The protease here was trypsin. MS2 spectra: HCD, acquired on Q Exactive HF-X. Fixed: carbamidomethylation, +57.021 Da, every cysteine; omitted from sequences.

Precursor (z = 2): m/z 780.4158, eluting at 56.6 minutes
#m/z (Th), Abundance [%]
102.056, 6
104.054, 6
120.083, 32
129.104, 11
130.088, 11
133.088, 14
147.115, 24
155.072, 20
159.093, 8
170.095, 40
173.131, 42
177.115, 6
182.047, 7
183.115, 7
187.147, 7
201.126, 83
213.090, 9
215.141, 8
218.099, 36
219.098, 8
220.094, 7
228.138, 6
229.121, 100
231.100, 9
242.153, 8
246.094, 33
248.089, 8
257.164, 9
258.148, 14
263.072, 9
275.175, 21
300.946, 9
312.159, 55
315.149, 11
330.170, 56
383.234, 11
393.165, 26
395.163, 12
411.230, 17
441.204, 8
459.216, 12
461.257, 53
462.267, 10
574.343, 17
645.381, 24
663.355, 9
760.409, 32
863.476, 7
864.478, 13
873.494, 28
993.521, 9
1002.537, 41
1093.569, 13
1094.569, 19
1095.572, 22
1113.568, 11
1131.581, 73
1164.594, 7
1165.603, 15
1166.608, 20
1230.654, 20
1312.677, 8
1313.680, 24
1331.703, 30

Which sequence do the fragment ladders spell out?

Given a precursor m/z of 780.4158 and a charge of 2+, the neutral mass equals 1558.817 Da.

Take water plus a proton (19.018) as the start and read the y series from the C-terminus:
y1 147.115: +128.097 = K
y2 275.175: +128.060 = Q
y3 461.257: +186.082 = W
y4 574.343: +113.086 = L/I
y5 645.381: +71.038 = A
y6 760.409: +115.028 = D
y7 873.494: +113.085 = L/I
y8 1002.537: +129.043 = E
y9 1131.581: +129.044 = E
y10 1230.654: +99.073 = V
y11 1331.703: +101.049 = T
How far from the last y ion to MH+? 228.12 = a gap consistent with D + L/I, or E + V

b series, read from the N-terminus, starting from a proton (1.007):
b2 229.121: +228.114 = a gap consistent with D + L/I, or E + V
b3 330.170: +101.049 = T

Sequence with mass gaps: [228.114 Da]TVEELDALWQK. L stands for leucine or isoleucine, which have the same mass.

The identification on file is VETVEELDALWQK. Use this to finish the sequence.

VE accounts for the 228.114 gap (calc. 228.111).
Total: 1558.788 Da calculated, 1558.817 Da from the precursor.

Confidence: 99%
Fragment matches:
mz,ion
102.06,immonium E
129.10,y1-H2O
130.09,y1-NH3
147.12,y1
159.09,immonium W
201.13,a2
213.09,internal-ET-H2O
229.12,b2
231.10,internal-ET
257.16,y2-H2O
258.15,y2-NH3
275.18,y2
312.16,b3-H2O
315.15,internal-WQ
330.17,b3
411.23,b4-H2O
459.22,internal-ETVE
461.26,y3
574.34,y4
645.38,y5
760.41,y6
873.49,y7
1002.54,y8
1113.57,y9-H2O
1131.58,y9
1230.65,y10
1313.68,y11-H2O
1331.70,y11